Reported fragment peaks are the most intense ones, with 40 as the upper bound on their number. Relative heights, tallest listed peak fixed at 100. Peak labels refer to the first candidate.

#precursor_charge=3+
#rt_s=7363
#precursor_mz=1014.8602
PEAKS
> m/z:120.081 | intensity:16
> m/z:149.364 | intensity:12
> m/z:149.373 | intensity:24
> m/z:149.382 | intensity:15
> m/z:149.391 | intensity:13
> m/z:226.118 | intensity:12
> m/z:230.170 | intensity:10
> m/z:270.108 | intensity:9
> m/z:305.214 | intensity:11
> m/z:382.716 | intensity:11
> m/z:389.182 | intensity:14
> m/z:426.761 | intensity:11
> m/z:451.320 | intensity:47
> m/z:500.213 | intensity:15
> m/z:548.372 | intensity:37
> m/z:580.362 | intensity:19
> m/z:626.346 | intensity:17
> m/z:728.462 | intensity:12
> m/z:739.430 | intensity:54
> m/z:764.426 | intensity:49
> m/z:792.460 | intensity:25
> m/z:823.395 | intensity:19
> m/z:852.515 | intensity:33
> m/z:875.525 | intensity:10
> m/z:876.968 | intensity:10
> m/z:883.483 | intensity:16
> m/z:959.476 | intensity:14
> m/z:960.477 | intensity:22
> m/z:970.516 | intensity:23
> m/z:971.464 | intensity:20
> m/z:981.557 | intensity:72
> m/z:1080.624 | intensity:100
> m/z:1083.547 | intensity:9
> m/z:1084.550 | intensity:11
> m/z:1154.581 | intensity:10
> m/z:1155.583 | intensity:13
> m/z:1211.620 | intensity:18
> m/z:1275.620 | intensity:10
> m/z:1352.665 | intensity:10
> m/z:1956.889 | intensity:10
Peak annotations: y1 +K(tmtpro) 451.320, y2 +E 580.362, y4 +TW(ox) 883.483, y5 +S 970.516, y8 +M(ox)SA 1275.620, b3 +(tmtpro)-YSA 626.346, b4 +L 739.430, b5 +I 852.515, b6 +E 981.557, b7 +V 1080.624, y3-H2O 764.426, y3-H2O 2+ 382.716, y8-CH4SO 1211.620, internal-PDG 270.108, imm F 120.081, cleaved tag 305.214
Ranking:
1. (tmtpro)-YSALIEVPDGFTAVM(ox)SASTW(ox)EK(tmtpro)	0.40
Observed mass: 3041.559 Da

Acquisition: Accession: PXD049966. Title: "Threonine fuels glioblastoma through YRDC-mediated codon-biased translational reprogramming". The sample was sourced from Homo sapiens. Conditions of this sample: strain: GSC456; material: glioblastoma stem cells; health: glioblastoma; fraction: 04. Digestion was done with trypsin. The fragmentation method was HCD, and the measurements were made on Orbitrap Fusion Lumos.